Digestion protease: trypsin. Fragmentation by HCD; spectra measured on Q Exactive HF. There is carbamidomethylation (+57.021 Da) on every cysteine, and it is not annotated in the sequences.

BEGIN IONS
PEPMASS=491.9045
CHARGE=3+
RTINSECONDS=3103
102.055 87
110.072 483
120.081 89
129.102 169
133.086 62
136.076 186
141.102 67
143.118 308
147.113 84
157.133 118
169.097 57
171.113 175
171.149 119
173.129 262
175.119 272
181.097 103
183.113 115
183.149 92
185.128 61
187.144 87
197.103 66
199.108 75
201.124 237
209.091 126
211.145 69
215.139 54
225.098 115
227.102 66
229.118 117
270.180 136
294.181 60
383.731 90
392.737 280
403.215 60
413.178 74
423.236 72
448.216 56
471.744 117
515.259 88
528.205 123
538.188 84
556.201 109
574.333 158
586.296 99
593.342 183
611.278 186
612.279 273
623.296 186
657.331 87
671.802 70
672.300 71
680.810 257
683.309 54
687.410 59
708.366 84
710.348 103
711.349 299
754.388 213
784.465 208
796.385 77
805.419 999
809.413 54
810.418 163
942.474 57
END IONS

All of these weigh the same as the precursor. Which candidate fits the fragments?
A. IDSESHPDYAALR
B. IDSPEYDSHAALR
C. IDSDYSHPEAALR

Option: A; peptide: IDSESHPDYAALR. Matches among the b and y ions: 11 for A, 4 for B and 4 for C.

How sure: high, 99%
Peak labels: 102.055 immonium E, 110.072 immonium H, 136.076 immonium Y, 175.119 y1, 201.124 a2, 229.118 b2, 403.215 y7++, 471.744 y8++, 515.259 y9++, 593.342 y5, 623.296 y11++, 671.802 y12-H2O++, 672.300 y12-NH3++, 680.810 y12++, 708.366 y6, 805.419 y7, 942.474 y8